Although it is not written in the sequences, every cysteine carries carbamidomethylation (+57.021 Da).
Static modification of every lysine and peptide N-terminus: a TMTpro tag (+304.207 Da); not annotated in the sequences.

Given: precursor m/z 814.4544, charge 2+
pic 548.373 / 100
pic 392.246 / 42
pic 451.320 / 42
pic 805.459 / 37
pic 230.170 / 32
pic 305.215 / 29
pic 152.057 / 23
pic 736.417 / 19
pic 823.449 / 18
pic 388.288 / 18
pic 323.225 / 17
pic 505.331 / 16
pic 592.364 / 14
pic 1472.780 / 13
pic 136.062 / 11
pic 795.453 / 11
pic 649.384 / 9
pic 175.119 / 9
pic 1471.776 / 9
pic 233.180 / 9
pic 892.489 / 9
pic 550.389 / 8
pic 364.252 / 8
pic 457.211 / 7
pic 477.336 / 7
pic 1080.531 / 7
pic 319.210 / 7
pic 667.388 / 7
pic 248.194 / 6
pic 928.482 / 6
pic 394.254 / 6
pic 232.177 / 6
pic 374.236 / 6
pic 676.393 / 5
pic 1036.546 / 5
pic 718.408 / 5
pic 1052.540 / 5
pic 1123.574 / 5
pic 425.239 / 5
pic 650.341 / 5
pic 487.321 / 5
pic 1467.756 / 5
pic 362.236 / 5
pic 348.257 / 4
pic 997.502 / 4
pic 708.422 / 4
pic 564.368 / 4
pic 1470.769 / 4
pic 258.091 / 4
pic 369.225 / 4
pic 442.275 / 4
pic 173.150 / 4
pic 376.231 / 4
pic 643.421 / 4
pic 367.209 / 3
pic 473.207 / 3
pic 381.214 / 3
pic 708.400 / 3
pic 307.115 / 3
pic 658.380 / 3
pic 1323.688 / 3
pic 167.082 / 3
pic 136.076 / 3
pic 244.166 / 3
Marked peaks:
258.091  int(PC)
305.215  whole tag
364.252  a1
392.246  b1
451.320  y1
477.336  a2
487.321  b2-H2O
505.331  b2
548.373  y2
564.368  a3
592.364  b3
649.384  b4
708.400  y3
708.422  a5
718.408  b5-H2O
736.417  b5
795.453  a6
805.459  y4
823.449  b6
892.489  y5
1036.546  y7
1052.540  a8
1080.531  b8
1123.574  y8
Peptide matches:
  SLSGSSPCPK (prob. 0.99)
Elemental formula: C57[13C]14H120N14[15N]4O22S | Calculated monoisotopic mass: 1626.8896 Da | Precursor mass error: +2.8 ppm | Matched intensity: 59% | Source protein: Serine/arginine repetitive matrix protein 2 (Srrm2, Q8BTI8) | Residues: 773-782 | Species: Mus musculus | Precursor neutral mass: 1626.894 Da | Residues the ladder does not order: none

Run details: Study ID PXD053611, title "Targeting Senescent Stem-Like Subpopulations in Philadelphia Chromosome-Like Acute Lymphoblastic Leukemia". The sample under study is from Mus musculus. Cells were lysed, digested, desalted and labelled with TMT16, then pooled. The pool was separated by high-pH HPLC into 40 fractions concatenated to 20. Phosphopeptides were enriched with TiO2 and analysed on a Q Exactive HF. Protease: trypsin. Acquired on Q Exactive HF with HCD.